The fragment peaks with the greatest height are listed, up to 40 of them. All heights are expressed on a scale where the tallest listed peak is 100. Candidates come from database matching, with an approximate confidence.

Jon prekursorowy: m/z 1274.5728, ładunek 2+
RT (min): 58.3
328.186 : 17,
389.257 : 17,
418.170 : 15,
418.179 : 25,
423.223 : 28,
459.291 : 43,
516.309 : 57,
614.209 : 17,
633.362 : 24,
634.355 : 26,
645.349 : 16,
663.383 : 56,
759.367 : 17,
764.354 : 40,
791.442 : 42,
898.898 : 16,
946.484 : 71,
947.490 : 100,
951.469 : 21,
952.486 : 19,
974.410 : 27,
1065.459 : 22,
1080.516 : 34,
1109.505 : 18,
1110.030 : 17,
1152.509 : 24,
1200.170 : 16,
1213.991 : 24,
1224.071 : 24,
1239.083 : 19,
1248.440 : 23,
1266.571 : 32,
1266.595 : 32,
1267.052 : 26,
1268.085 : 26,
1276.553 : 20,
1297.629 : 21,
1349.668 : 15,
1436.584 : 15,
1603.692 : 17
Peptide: [+57.0215]-LC[+57.0215]SLLDSEDYNTC[+57.0215]EGAFGALQK (35%)
Marked peaks: 418.179: b(3) | 459.291: y(4) | 516.309: y(5) | 663.383: y(6) | 759.367: b(6) | 791.442: y(8) | 1080.516: y(10) | 1109.505: y(20)^2

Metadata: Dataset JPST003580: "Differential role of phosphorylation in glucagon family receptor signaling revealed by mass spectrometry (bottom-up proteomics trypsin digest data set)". In terms of species, the sample is from Homo sapiens. The sample: strain: FreeStyle 293-F; material: cells; treatment: GIP (1-42); dose: 1 µM; time: 10 min. Proteins were cut into peptides with trypsin.